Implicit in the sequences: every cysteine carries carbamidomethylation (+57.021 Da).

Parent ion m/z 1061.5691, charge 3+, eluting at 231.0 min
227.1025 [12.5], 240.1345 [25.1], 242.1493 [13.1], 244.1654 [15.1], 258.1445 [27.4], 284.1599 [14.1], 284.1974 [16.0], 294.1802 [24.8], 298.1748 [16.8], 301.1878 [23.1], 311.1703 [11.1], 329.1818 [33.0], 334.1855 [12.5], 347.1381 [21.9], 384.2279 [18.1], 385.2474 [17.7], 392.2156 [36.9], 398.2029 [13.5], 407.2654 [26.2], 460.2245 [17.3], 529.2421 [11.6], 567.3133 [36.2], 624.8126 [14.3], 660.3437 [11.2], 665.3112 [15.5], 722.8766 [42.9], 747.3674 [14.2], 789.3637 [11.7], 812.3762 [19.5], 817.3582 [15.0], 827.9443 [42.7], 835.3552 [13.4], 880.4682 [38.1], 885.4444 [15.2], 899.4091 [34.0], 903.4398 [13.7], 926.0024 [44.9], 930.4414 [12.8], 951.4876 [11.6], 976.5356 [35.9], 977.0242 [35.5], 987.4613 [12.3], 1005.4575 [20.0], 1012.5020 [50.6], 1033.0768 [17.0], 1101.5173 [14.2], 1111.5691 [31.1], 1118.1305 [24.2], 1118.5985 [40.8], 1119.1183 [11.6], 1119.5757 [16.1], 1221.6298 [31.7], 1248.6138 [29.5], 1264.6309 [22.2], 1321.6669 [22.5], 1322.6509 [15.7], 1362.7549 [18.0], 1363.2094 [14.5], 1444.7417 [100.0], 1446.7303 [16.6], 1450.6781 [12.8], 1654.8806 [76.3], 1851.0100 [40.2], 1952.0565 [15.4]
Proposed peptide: LSGAMSSNSLGIITPVPIPVHVLSFSADSSAK [almost certain, 99%]
Precursor error: +5.1 ppm
Intensity explained: 68%
Backbone bonds with an ion: 18 of 31
Protein match: Ubinuclein-1 (UBN1, Q9NPG3)
Location: 1034-1065
Organism: Homo sapiens
What each peak is:
y4: 392.2156
y7: 665.3112
y8: 812.3762
y9: 899.4091
y10: 1012.5020
y11: 1111.5691
y12: 1248.6138
y12++: 624.8126
y14: 1444.7417
y14++: 722.8766
y16: 1654.8806
y16++: 827.9443
y18: 1851.0100
y18++: 926.0024
y19: 1952.0565
y19++: 976.5356
y20++: 1033.0768
y22++: 1118.1305
b3: 258.1445
b4: 329.1818
b5: 460.2245
b9: 835.3552
b11: 1005.4575
b3-H2O: 240.1345
b4-H2O: 311.1703
b6-H2O: 529.2421
b9-H2O: 817.3582
b10-H2O: 930.4414
b11-H2O: 987.4613
b12-NH3: 1101.5173
a4: 301.1878
int LGI: 284.1974
int PVP: 294.1802
int TPV: 298.1748
int PVH: 334.1855
int SGAM: 347.1381
int GIIT: 385.2474
int PVPI: 407.2654

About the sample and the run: In terms of species, the sample is from Homo sapiens. The sample: material: cell line; strain: OVCAR5. Proteolysis: trypsin. For these spectra the fragmentation method was HCD.